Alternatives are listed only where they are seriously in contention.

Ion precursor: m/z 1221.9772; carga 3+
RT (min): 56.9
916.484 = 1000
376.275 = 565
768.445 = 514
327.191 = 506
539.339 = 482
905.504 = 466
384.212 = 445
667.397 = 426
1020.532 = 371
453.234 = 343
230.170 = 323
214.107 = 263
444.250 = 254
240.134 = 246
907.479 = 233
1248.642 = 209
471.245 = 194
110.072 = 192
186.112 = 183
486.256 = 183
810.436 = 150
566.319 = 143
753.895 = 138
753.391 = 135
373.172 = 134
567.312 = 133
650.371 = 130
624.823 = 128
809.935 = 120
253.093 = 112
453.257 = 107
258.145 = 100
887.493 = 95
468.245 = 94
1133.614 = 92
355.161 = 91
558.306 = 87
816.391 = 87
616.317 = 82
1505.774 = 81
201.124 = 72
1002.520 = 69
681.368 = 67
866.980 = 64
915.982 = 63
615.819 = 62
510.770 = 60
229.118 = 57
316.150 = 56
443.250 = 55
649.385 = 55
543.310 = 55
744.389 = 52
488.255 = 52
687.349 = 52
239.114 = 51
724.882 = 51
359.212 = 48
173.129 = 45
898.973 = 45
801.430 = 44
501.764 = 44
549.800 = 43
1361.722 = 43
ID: FISTLVRNTTDLSWEEEFTFELNAK(tmt)SK(tmt)
Assignment confidence: low, 60%
Other possibilities: something unlisted (low, 40%)
Neutral mass: 3662.910 Da
Fragment matches: 376.275 y1, 558.306 b10-H2O++, 567.312 b10++, 615.819 b11-H2O++, 616.317 b11-NH3++, 624.823 b11++, 681.368 b12++, 724.882 b13++, 1133.614 b10, 1248.642 b11, 1361.722 b12

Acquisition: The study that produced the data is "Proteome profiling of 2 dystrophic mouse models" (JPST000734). Material from Mus musculus was analysed. Sample conditions: strain: C57BL/6 background; material: tibialis anterior muscle; health: mixed: healthy and Duchenne muscular dystrophy models; time: 16 weeks of age; multiplexed genotypes: wild type, mdx, mdx52 (3 mice each); fraction: IEF fraction 11. Proteins were subjected to digestion with trypsin. Mass spectrometer: Q Exactive. Fragmentation method: HCD.